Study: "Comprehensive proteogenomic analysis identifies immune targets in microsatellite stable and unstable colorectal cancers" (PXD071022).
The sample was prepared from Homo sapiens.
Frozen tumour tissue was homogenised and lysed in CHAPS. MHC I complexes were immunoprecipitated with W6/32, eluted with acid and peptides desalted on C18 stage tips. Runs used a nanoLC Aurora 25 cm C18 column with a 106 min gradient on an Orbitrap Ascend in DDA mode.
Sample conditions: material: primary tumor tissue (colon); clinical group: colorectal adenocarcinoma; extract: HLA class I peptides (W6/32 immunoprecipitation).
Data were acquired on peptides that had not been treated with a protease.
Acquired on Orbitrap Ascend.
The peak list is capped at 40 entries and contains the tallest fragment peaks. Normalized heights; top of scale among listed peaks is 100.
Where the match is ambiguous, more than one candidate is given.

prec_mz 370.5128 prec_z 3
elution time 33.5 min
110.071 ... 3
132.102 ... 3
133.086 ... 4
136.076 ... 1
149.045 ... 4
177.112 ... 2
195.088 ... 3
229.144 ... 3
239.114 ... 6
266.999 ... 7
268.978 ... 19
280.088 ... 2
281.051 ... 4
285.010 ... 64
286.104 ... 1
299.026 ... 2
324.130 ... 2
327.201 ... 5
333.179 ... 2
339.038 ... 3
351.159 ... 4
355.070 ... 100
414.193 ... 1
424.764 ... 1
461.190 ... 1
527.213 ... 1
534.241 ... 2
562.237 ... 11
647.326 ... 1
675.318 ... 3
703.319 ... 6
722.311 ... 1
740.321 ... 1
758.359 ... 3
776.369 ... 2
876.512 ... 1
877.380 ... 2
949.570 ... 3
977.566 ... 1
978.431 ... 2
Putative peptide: THEGHITSDL [90%]
Modifications: none | Molecular formula: C46H72N14O18 | Calculated mass: 1108.5149 Da | Share of listed intensity explained: 13% | Backbone bonds with an ion: 5 of 9 | Source protein: V-type proton ATPase subunit S1 (ATP6AP1, Q15904) | Location: 63-72 | Protein's organism: Homo sapiens | Precursor neutral mass: 1108.517 Da | Order not shown by the fragments: T1-H2, E3-H5, S8-D9
Peak assignments: 132.102 = y1; 239.114 = b2; 562.237 = b5; 675.318 = b6; 776.369 = b7; 978.431 = b9; 758.359 = b7-H2O; 534.241 = a5; 647.326 = a6; 110.071 = immonium H